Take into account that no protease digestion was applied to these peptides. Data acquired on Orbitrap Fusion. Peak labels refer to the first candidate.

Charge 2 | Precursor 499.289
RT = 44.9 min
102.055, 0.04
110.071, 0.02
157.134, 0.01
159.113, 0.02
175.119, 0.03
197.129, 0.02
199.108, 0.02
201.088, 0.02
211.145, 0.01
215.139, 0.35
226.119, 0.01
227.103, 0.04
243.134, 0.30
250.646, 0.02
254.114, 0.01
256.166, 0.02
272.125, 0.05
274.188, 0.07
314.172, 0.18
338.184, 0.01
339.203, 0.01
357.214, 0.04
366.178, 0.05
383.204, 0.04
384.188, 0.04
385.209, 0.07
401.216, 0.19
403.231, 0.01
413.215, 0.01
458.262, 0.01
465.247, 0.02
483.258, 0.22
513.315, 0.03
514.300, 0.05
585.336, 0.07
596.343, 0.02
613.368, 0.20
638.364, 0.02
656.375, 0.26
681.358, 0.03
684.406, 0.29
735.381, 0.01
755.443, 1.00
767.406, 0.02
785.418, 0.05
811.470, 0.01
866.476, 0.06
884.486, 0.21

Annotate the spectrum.
102.055 immonium E, 199.108 internal-PE-CO, 201.088 internal-EA, 211.145 internal-IP, 215.139 a_2, 227.103 internal-PE, 243.134 b_2, 250.646 y_4++, 254.114 internal-EAA-H2O, 256.166 internal-AAI, 272.125 internal-EAA, 274.188 y_2, 314.172 b_3, 357.214 a_4, 383.204 internal-PER, 385.209 b_4, 403.231 y_3, 483.258 y_4-NH3, 596.343 y_5-NH3, 613.368 y_5, 684.406 y_6, 755.443 y_7, 866.476 y_8-H2O, 884.486 y_8

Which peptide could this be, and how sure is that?
LEAAIPERV, 99%

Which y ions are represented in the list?
y2, y3, y4, y5, y6, y7 and y8.

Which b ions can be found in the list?
b2, b3 and b4.

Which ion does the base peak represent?
The identity of the m/z 755.443 peak is y_7: the last 7 residues (AAIPERV), charge 1+.